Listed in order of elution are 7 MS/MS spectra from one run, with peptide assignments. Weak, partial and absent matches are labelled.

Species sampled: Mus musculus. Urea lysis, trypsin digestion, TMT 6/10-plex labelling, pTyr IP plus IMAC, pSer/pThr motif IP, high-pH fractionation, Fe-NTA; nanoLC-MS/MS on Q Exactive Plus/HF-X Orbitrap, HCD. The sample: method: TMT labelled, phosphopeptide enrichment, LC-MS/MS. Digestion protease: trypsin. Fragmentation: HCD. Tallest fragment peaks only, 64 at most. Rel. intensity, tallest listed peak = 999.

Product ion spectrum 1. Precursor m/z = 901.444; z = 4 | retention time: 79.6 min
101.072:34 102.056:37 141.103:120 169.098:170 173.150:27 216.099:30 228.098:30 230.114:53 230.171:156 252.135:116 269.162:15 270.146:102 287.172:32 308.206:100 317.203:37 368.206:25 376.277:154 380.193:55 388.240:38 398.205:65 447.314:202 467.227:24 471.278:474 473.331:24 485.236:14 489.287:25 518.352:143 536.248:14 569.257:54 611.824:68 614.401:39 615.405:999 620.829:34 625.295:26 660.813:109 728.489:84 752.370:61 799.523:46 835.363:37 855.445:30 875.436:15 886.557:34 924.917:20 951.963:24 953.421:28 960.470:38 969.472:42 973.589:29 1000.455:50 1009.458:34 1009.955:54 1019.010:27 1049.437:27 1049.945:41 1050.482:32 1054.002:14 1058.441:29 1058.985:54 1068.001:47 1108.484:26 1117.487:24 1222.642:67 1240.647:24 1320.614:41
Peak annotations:
imm. Q: 101.07
imm. E: 102.06
int PA-CO: 141.10
int PA: 169.10
int QS: 216.10
int TQ: 230.11
whole tag: 230.17
int PAT-H2O: 252.14
int PAT: 270.15
y_4(2+): 308.21
b_1: 317.20
y_1: 376.28
b_2: 388.24
int PATQ: 398.21
y_2: 447.31
b_3-H3PO4: 471.28
int PATQS: 485.24
y_3: 518.35
b_3: 569.26
y_4: 615.41
b_11-H3PO4(2+): 660.81
y_5: 728.49
y_6: 799.52
b_14-H2O(2+): 835.36
b_7-H3PO4: 855.45
y_7: 886.56
b_7: 953.42
y_8: 973.59
b_18-H2O(2+): 1058.44
b_19-H3PO4(2+): 1068.00
b_19-NH3(2+): 1108.48
b_11-H3PO4: 1320.61
Sequence: [TMT6plex]-SAT[Phospho]PATDGRAT[Phospho]PATEESTVPATQSSALPAAK[TMT6plex], probability 35%; [TMT6plex]-SAT[Phospho]PATDGRATPATEES[Phospho]TVPATQSSALPAAK[TMT6plex], probability 20%; [TMT6plex]-SAT[Phospho]PATDGRATPATEEST[Phospho]VPATQSSALPAAK[TMT6plex], probability 15%; [TMT6plex]-SAT[Phospho]PATDGRATPAT[Phospho]EESTVPATQSSALPAAK[TMT6plex], probability 10%
Positional isomers that this scan does not fully resolve.
Species: Mus musculus

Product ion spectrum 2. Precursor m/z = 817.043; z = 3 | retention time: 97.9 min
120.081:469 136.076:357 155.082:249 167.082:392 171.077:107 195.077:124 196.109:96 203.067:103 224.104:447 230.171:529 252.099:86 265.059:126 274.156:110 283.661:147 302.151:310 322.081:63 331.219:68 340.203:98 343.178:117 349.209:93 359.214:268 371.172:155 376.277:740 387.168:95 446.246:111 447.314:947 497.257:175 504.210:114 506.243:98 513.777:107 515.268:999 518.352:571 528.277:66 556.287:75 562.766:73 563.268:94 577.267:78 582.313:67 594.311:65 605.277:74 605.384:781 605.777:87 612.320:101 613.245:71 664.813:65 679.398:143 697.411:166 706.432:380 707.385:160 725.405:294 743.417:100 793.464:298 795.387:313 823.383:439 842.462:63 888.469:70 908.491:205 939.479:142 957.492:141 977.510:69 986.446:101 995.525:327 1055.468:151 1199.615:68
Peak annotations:
imm. F: 120.08
imm. Y: 136.08
int PG: 155.08
int SD: 203.07
whole tag: 230.17
int S[Phospho]P: 265.06
int PGF: 302.15
int S[Phospho]PG: 322.08
a_1: 331.22
b_1: 359.21
y_1: 376.28
b_2: 446.25
y_2: 447.31
int PGFSD: 504.21
b_3-H3PO4: 515.27
y_3: 518.35
y_4: 605.38
b_4-H3PO4: 612.32
b_3: 613.25
y_5: 706.43
b_5-H3PO4: 725.41
y_6: 793.46
a_5: 795.39
b_5: 823.38
b_6-H3PO4: 888.47
y_7: 908.49
y_8-H2O: 977.51
b_6: 986.45
y_8: 995.53
b_7-H3PO4: 1055.47
y_10: 1199.62
Sequence: [TMT6plex]-ESS[Phospho]PLYS[Phospho]PGFSDSTSAAK[TMT6plex], probability 98%
Modifications: a TMT 6/10/11-plex tag on the N-terminus, phosphorylation on S3, phosphorylation on S7 and a TMT 6/10/11-plex tag on K18; Calculated mass: 2448.0905 Da; Cleavages seen: 14 of 17; Species: Mus musculus; Residues whose order the peaks leave open: P4-L5, S7-P8, G9-F10

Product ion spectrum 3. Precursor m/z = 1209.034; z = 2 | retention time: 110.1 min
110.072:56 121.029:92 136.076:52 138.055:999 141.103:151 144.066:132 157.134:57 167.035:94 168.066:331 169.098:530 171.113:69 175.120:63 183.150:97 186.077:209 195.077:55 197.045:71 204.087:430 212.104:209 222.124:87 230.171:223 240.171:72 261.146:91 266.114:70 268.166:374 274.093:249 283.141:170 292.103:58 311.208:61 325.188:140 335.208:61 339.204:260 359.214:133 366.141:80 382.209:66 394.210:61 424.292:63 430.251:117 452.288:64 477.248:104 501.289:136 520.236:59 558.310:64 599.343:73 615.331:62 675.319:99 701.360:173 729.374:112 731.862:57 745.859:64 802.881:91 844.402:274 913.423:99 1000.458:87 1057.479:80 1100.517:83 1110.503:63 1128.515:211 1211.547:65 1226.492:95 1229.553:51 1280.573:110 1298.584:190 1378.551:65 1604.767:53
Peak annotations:
whole tag: 230.17
y_2: 261.15
b_1: 359.21
b_2: 430.25
b_3: 501.29
b_4: 558.31
y_6: 599.34
b_5: 615.33
b_6: 729.37
b_7: 844.40
b_8-H3PO4: 913.42
b_9-H3PO4: 1000.46
b_10-H3PO4: 1057.48
b_11-H3PO4: 1128.52
b_11: 1226.49
b_12-H3PO4: 1229.55
Sequence: [TMT6plex]-EAAGGNDS[Phospho]SGATS[Phospho]PINPAVALE, probability 70%; [TMT6plex]-EAAGGNDSS[Phospho]GATS[Phospho]PINPAVALE, probability 30%
Positional isomers that this scan does not fully resolve.
Species: Mus musculus

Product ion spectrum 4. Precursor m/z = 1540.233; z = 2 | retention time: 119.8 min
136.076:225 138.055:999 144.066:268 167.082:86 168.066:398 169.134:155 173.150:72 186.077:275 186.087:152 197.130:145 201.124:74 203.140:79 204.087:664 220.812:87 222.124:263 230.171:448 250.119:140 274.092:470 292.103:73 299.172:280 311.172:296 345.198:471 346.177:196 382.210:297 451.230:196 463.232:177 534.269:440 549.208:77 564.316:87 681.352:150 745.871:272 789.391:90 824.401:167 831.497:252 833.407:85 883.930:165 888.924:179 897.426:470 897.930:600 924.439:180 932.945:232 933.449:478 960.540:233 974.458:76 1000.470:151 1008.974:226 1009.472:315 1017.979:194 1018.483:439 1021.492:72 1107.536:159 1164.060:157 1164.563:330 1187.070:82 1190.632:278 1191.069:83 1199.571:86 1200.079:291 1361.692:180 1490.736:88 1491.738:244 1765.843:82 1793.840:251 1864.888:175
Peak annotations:
imm. Y: 136.08
y_2: 203.14
whole tag: 230.17
int NAI: 299.17
int PVN: 311.17
b_1: 345.20
int PVNA: 382.21
b_3: 831.50
b_12(2+): 897.43
b_12(2+)+i: 897.93
b_13-NH3(2+): 924.44
b_13(2+): 932.95
b_13(2+)+i: 933.45
b_4: 960.54
b_14-H2O(2+): 974.46
b_15-H3PO4(2+): 1017.98
b_15-H3PO4(2+)+i: 1018.48
b_6: 1190.63
b_8: 1361.69
b_9: 1490.74
y_15-H3PO4: 1491.74
a_12: 1765.84
b_12: 1793.84
b_13: 1864.89
Sequence: [TMT6plex]-DK[TMT6plex]EETEGNESSEATS[Phospho]PVNAIYSLA, probability 60%; [TMT6plex]-DK[TMT6plex]EETEGNESSEAT[Phospho]SPVNAIYSLA, probability 30%
Positional isomers that this scan does not fully resolve.
Species: Mus musculus

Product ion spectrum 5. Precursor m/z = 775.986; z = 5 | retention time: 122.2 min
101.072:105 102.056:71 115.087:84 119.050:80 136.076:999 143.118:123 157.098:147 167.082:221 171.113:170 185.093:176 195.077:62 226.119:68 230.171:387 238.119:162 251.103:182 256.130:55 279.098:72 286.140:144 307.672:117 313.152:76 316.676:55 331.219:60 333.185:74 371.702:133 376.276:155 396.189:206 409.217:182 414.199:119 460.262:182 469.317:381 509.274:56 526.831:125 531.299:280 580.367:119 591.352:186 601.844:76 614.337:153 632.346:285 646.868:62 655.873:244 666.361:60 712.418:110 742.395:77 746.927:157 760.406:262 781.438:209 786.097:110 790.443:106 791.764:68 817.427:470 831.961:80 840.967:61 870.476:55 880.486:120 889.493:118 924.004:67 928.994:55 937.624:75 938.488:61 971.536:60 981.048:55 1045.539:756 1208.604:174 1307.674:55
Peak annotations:
imm. Q: 101.07
imm. E: 102.06
imm. Y: 136.08
int GL-CO: 143.12
int PS-CO: 157.10
int PS-H2O: 167.08
int GL: 171.11
int PS: 185.09
whole tag: 230.17
int PSA-H2O: 238.12
int DY-CO: 251.10
int PSA: 256.13
int DY: 279.10
int GLD: 286.14
int PSAG: 313.15
b_1: 331.22
y_1: 376.28
int QGLD: 414.20
b_2: 460.26
y_4(2+): 469.32
y_5(2+): 526.83
b_3: 531.30
y_3: 580.37
y_6(2+): 591.35
b_4-H2O: 614.34
b_4: 632.35
y_7-H2O(2+): 646.87
y_7(2+): 655.87
y_8(2+): 712.42
b_5-H2O: 742.40
y_9-H3PO4(2+): 746.93
b_5: 760.41
y_10-H3PO4(2+): 790.44
b_6: 817.43
y_11-H3PO4(2+): 840.97
y_12-H3PO4(2+): 889.49
y_4: 937.62
y_12(2+): 938.49
b_8: 1045.54
b_9: 1208.60
b_10: 1307.67
Sequence: [TMT6plex]-TEATQGLDYVPSAGTIS[Phospho]PTSS[Phospho]LEEDK[TMT6plex]GFK[TMT6plex], probability 70%; [TMT6plex]-TEATQGLDYVPS[Phospho]AGTISPTSS[Phospho]LEEDK[TMT6plex]GFK[TMT6plex], probability 10%; [TMT6plex]-TEATQGLDYVPSAGTIS[Phospho]PTS[Phospho]SLEEDK[TMT6plex]GFK[TMT6plex], probability 10%; [TMT6plex]-TEATQGLDYVPSAGT[Phospho]ISPTSS[Phospho]LEEDK[TMT6plex]GFK[TMT6plex], probability 5%
Positional isomers that this scan does not fully resolve.
Species: Mus musculus

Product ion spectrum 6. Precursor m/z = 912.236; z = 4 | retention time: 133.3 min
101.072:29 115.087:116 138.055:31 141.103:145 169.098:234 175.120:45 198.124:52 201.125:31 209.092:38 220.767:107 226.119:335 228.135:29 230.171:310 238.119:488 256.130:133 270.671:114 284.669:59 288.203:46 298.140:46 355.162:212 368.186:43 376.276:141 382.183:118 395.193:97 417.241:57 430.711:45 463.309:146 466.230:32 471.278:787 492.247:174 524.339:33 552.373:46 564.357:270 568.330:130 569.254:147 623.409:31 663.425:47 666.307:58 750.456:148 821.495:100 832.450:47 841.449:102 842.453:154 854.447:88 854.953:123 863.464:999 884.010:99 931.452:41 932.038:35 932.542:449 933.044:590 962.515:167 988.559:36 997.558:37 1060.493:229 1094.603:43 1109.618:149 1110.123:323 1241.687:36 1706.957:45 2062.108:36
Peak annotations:
imm. Q: 101.07
whole tag: 230.17
int PAS-H2O: 238.12
int PAS: 256.13
int PAE: 298.14
int PQE: 355.16
y_1: 376.28
int PPAE: 395.19
y_2: 463.31
int PAEPA: 466.23
b_3-H3PO4: 471.28
int PPPAE: 492.25
int PPK[TMT6plex]: 552.37
y_3: 564.36
b_4-H3PO4: 568.33
b_3: 569.25
int PPK[TMT6plex]A: 623.41
y_4: 663.43
b_4: 666.31
y_5: 750.46
y_6: 821.50
y_12(2+): 884.01
b_7: 931.45
y_13(2+): 932.54
y_13(2+)+i: 933.04
b_8-H3PO4: 962.52
y_14-NH3(2+): 988.56
b_8: 1060.49
y_8: 1094.60
y_16(2+): 1109.62
y_16(2+)+i: 1110.12
Sequence: [TMT6plex]-SAT[Phospho]PPPAEPASLPQEPPK[TMT6plex]AFSWASVTSK[TMT6plex], probability 80%; [TMT6plex]-S[Phospho]ATPPPAEPASLPQEPPK[TMT6plex]AFSWASVTSK[TMT6plex], probability 20%
Positional isomers that this scan does not fully resolve.
Species: Mus musculus

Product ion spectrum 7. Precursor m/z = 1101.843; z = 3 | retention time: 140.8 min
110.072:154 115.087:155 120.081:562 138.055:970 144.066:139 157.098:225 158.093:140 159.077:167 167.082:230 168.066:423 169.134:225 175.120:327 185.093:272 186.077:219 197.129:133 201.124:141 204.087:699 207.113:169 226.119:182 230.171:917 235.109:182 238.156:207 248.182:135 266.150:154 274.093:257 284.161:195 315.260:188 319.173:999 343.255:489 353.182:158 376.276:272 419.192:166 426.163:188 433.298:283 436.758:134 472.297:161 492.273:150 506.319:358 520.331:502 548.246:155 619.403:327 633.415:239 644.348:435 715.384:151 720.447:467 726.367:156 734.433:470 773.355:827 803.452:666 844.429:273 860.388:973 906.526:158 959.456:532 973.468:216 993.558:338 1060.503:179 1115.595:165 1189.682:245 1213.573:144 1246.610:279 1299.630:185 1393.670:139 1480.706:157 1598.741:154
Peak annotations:
imm. F: 120.08
int SP-CO: 157.10
y_1-NH3: 158.09
int SA: 159.08
int SP-H2O: 167.08
y_1: 175.12
int SP: 185.09
int IS: 201.12
int SF-CO: 207.11
int PQ: 226.12
whole tag: 230.17
int SF: 235.11
int VSP-H2O: 266.15
int VSP: 284.16
a_1: 315.26
y_3: 319.17
b_1: 343.26
b_2: 506.32
y_6: 548.25
b_3: 619.40
b_4: 734.43
y_8: 773.36
b_5-H3PO4: 803.45
y_9: 860.39
y_10: 959.46
b_8-H3PO4: 1115.60
b_8: 1213.57
y_13: 1246.61
y_14: 1393.67
y_15: 1480.71
Sequence: [TMT6plex]-IYIDS[Phospho]PTNTS[Phospho]ISAASFSSLVSPQGGDGSR, probability 40%; [TMT6plex]-IYIDS[Phospho]PTNTSIS[Phospho]AASFSSLVSPQGGDGSR, probability 35%; [TMT6plex]-IYIDS[Phospho]PTNT[Phospho]SISAASFSSLVSPQGGDGSR, probability 15%
Positional isomers that this scan does not fully resolve.
Species: Mus musculus